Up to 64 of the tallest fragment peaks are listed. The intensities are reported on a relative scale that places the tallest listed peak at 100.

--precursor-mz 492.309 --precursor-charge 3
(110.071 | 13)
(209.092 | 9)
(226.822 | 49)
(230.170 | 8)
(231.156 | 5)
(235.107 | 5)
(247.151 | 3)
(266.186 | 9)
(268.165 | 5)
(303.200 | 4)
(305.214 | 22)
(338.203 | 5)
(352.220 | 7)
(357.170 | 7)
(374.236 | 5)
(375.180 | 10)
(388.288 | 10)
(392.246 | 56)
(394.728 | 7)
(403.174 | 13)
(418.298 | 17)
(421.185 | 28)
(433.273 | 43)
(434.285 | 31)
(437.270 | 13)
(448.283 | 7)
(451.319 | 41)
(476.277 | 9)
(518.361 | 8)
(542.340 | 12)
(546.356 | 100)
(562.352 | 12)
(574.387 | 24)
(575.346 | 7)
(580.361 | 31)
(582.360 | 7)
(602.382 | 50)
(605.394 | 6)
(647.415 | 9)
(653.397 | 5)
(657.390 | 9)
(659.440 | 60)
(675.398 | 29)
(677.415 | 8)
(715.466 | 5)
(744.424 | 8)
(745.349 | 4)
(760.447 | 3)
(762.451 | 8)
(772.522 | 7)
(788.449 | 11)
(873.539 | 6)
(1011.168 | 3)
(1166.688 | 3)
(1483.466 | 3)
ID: (+304.21)-SPLLT(-18.01)PEK(+304.21)
Probability: 0.90
Modifications: a TMTpro tag on the N-terminus, dehydration on T5 and a TMTpro tag on K8; Molecular formula: C56[13C]14H117N11[15N]4O18; Calculated monoisotopic mass: 1473.9052 Da; Explained intensity: 32%; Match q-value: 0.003; Measured neutral mass: 1473.905 Da
Annotation:
m/z 451.319: y1
m/z 580.361: y2
m/z 677.415: y3
m/z 760.447: y4
m/z 873.539: y5
m/z 437.270: y5^2
m/z 542.340: y7^2
m/z 392.246: b1
m/z 602.382: b3
m/z 715.466: b4
m/z 562.352: y2-H2O
m/z 574.387: a3
m/z 305.214: whole tag

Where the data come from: The proteins were cleaved with trypsin. Spectra from Orbitrap Fusion Lumos.